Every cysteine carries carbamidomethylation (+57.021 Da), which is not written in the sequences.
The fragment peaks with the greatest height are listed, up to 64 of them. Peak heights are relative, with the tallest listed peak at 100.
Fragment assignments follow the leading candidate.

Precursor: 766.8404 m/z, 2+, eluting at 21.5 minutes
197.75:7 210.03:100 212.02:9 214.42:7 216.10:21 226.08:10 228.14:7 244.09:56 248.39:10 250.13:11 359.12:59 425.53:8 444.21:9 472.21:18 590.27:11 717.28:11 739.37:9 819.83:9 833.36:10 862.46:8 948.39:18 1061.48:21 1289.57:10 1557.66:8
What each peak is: 590.27 (y(5)), 833.36 (y(7) +NE), 948.39 (y(8) +D), 1061.48 (y(9) +I), 1289.57 (y(11) +DI), 244.09 (b(2) +NE), 359.12 (b(3) +D), 472.21 (b(4) +I), 226.08 (b(2)-H2O), 216.10 (a(2))
Ranked matches: {"NEDIIDNEKDDNV": "high, 99%"}
Modified residues: none
Elemental formula: C61H97N17O29
Calculated monoisotopic mass: 1531.6638 Da
Intensity explained: 52%
Bond coverage: 6 of 12
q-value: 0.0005
Observed mass: 1531.666 Da

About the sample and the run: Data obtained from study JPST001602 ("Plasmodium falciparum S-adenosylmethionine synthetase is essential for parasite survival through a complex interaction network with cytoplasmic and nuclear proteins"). Sample details: organism: Plasmodium falciparum; strain: NF54; extract: streptavidin pull-down of biotinylated proteins; method: nanoLC-MS/MS Orbitrap Exploris 480 DDA positive mode. Cleaved with trypsin. Fragmentation | HCD.